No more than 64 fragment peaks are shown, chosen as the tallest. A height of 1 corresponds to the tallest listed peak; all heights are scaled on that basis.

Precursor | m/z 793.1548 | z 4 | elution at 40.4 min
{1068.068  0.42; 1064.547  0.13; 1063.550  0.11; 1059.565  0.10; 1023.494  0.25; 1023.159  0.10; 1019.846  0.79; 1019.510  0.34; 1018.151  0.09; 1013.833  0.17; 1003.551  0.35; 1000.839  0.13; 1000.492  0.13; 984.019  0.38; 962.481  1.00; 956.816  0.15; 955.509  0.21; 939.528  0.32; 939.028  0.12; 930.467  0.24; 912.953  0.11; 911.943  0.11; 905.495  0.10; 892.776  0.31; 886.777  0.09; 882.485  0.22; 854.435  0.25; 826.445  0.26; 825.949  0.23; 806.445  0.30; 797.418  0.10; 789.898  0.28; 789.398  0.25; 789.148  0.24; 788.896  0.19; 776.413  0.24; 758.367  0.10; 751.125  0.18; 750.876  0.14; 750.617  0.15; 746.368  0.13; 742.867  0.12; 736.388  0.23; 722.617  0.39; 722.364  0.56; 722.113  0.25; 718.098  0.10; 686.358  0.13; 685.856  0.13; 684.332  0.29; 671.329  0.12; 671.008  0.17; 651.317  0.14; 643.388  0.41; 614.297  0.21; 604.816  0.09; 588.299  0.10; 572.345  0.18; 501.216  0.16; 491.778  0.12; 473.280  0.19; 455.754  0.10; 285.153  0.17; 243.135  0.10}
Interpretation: IGNPLDENNHVGPLIDTHAVEQYAVALNR [probable, 90%]
Theoretical neutral mass: 3168.5952 Da
Matched intensity: 48%
Observed mass: 3168.590 Da
Order not fixed by the main ion series: P4-V11, P13-D16, H18-V20, E21-Q22, A26-R29
Peak identities:
473.280: y(4)
572.345: y(5)
643.388: y(6)
806.445: y(7)
1063.550: y(9)
685.856: y(12) 2+
736.388: y(13) 2+
955.509: y(17) 2+
984.019: y(18) 2+
962.481: y(26) 3+
722.113: y(26) 4+
1000.492: y(27) 3+
1019.510: y(28) 3+
285.153: b(3)
788.896: precursor-NH3 4+
686.358: y(12) 2+ M+1
722.364: y(26) 4+ M+1
722.617: y(26) 4+ M+2
789.148: precursor-NH3 4+ M+1
789.398: precursor-NH3 4+ M+2
1019.846: y(28) 3+ M+1
1064.547: y(9) M+1

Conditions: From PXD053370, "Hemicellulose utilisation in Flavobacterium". Taxonomy: Flavobacterium sp. F52. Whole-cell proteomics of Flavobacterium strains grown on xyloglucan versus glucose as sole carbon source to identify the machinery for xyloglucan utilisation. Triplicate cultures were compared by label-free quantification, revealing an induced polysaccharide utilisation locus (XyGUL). Conditions of this sample: strain: DSM2064 (UW101); material: whole cells; medium: minimal A medium with glucose. Cleavage enzyme: trypsin. Mass spectrometer: Orbitrap Fusion.